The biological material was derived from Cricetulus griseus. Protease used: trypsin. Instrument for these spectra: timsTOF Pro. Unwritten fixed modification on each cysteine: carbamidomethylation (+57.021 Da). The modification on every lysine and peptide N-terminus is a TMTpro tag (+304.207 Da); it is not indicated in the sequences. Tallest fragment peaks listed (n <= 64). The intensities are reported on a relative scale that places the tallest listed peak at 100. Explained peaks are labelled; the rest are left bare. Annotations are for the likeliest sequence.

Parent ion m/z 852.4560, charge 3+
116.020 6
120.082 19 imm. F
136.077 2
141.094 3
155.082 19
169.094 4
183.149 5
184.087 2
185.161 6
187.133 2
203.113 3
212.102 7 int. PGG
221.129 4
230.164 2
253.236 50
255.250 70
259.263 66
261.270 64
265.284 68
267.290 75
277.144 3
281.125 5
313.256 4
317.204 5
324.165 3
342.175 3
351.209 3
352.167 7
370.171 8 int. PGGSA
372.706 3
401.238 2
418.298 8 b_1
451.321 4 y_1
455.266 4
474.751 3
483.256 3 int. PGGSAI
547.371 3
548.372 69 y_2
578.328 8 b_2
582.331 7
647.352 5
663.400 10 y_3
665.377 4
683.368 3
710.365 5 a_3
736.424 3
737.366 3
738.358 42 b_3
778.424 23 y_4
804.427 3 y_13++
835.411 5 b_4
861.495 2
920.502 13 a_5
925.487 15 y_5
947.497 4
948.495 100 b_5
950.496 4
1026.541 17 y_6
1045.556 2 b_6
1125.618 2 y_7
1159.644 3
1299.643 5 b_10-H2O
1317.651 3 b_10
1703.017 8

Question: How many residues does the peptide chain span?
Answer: Peptide length = 18 residues.

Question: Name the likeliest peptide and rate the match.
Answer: ICCPLPGGSAIVTFDDPK (confidence 99%)

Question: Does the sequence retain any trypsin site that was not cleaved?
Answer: No, none.

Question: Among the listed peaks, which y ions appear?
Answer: y1, y2, y3, y4, y5, y6, y7 and y13.